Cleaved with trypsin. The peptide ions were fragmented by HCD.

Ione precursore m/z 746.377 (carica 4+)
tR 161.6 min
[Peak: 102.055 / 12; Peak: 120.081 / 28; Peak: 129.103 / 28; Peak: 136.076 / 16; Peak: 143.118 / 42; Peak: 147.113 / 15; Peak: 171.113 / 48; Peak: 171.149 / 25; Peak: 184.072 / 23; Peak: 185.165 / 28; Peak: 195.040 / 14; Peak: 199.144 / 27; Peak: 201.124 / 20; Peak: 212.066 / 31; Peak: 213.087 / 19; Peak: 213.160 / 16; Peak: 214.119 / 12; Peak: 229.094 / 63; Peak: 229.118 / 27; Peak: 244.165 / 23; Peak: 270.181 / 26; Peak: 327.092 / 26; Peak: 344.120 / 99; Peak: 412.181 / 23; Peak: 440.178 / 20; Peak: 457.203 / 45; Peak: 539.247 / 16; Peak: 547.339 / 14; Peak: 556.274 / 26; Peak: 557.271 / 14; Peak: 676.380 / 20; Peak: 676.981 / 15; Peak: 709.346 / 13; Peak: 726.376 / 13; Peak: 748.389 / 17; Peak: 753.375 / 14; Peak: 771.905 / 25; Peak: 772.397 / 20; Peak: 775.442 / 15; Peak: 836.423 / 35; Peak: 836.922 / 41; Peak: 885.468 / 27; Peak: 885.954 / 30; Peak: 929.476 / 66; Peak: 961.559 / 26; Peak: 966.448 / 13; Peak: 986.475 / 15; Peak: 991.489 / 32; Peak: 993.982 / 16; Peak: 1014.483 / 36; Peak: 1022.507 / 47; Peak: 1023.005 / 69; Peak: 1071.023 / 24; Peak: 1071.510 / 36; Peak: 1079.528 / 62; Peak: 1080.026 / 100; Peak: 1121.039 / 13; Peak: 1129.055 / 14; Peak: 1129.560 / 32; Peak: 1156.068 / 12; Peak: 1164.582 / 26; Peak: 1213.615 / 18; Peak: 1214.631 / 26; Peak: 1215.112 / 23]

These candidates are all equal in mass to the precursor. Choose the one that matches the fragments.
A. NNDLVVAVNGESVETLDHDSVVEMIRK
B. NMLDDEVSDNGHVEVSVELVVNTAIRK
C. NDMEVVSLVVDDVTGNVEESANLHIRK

Answer A: NNDLVVAVNGESVETLDHDSVVEMIRK.

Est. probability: 99%
Peaks accounted for: E immonium 102.06, y1-H2O 129.10, internal VA-CO 143.12, y1 147.11, internal VA 171.11, internal VV-CO 171.15, internal LV-CO 185.17, internal VV 199.14, internal DL-CO 201.12, b2-NH3 212.07, internal LV 213.16, internal VN 214.12, b2 229.09, internal DL 229.12, internal VVA 270.18, b3-NH3 327.09, b3 344.12, b4-NH3 440.18, b4 457.20, b5-NH3 539.25, y4 547.34, b5 556.27, y5 676.38, b7-NH3 709.35, b7 726.38, y13^2 771.91, y6 775.44, y14^2 836.42, y14^2 iso1 836.92, y15^2 885.95, y16^2 929.48, y8 961.56, y17^2 993.98, y18^2 1022.51, y18^2 iso1 1023.01, y19-NH3^2 1071.02, y19^2 1079.53, y19^2 iso1 1080.03, y20^2 1129.06, y20^2 iso1 1129.56, y21-NH3^2 1156.07, y21^2 1164.58, y10 1213.62